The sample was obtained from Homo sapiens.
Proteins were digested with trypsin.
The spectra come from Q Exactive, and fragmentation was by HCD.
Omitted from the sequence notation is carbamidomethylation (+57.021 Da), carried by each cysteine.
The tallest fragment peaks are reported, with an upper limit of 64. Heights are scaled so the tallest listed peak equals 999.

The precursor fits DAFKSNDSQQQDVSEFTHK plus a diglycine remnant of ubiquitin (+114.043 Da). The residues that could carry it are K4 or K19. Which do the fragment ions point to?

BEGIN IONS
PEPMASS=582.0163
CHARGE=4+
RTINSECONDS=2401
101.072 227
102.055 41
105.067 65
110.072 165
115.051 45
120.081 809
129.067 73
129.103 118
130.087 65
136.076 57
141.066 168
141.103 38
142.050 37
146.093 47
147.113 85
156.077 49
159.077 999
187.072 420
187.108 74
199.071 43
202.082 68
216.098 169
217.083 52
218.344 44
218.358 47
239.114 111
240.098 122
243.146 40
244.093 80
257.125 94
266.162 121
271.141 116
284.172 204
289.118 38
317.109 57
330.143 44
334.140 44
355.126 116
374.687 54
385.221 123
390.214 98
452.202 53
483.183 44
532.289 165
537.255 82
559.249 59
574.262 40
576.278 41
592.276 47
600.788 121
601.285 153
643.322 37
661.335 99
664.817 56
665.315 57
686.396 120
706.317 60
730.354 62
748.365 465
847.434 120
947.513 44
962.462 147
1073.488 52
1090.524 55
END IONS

The evidence from y2 at 284.172, y4 at 532.289 and y6 at 748.365 fits K4 and not K19. With the modification at K4, the peptide reads DAFK(gg)SNDSQQQDVSEFTHK.

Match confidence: very high
Explained peaks: 101.072 is Q immonium | 102.055 is E immonium | 110.072 is H immonium | 120.081 is F immonium | 129.103 is y1-H2O | 130.087 is y1-NH3 | 147.113 is y1 | 159.077 is a2 | 187.072 is b2 | 187.108 is int(VS) | 199.071 is int(SE-H2O) | 202.082 is int(SN) | 216.098 is int(SQ) | 217.083 is int(SE) | 239.114 is int(TH) | 244.093 is int(QD) | 257.125 is int(QQ) | 266.162 is y2-H2O | 284.172 is y2 | 317.109 is int(SND) | 334.140 is b3 | 374.687 is y6^2 | 385.221 is y3 | 390.214 is int(FK(gg)) | 532.289 is y4 | 537.255 is y9-NH3^2 | 559.249 is b4-NH3 | 576.278 is b4 | 600.788 is y10-H2O^2 | 601.285 is y10-NH3^2 | 643.322 is y5-H2O | 661.335 is y5 | 664.817 is y11-H2O^2 | 665.315 is y11-NH3^2 | 730.354 is y6-H2O | 748.365 is y6 | 847.434 is y7 | 962.462 is y8 | 1073.488 is y9-NH3 | 1090.524 is y9